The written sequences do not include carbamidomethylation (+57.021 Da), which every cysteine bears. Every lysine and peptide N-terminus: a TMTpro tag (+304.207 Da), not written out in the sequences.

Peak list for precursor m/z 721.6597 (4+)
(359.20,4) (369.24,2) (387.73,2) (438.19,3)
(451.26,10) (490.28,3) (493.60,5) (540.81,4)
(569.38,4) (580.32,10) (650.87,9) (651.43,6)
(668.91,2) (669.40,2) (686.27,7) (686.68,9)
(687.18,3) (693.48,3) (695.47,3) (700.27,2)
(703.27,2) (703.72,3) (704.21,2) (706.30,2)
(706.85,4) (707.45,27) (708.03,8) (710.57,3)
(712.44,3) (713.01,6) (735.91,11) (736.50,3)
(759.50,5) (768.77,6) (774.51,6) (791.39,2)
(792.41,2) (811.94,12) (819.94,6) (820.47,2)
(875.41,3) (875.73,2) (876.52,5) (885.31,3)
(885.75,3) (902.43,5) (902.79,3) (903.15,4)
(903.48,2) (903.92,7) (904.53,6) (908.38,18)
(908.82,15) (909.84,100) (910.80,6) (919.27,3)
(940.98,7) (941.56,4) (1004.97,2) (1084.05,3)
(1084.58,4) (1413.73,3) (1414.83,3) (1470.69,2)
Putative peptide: KNQTGYIPAGIEQTGHEK
Estimated probability: 99%
Modifications: only the fixed ones
Chemical formula: C109[13C]21H210N28[15N]6O38
Monoisotopic mass: 2882.6072 Da
Intensity explained: 30%
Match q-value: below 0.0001
Observed mass: 2882.610 Da
Interpreted peaks:
b7^2+	707.45
b17^3+	811.94
y11^2+	735.91
y1	451.26
y2	580.32
b6^2+	650.87
b12^2+	940.98
b10^2+	819.94
y4	774.51
b11^2+	876.52
y14^2+	902.43
b7	1413.73
y5	875.41
b7 isotope	1414.83
b15^2+	1084.05
y12^2+	792.41
b9^2+	791.39
y11	1470.69

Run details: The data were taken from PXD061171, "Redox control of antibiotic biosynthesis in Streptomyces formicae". Sample organism: Streptomyces formicae. Recorded for this sample: material: whole-cell biomass; medium: SFM agar; time: 5 days growth. Enzyme used for proteolysis: trypsin. Fragmentation: CID; instrument: Orbitrap Eclipse. MS2 resolution: low (0.5 m/z tolerance).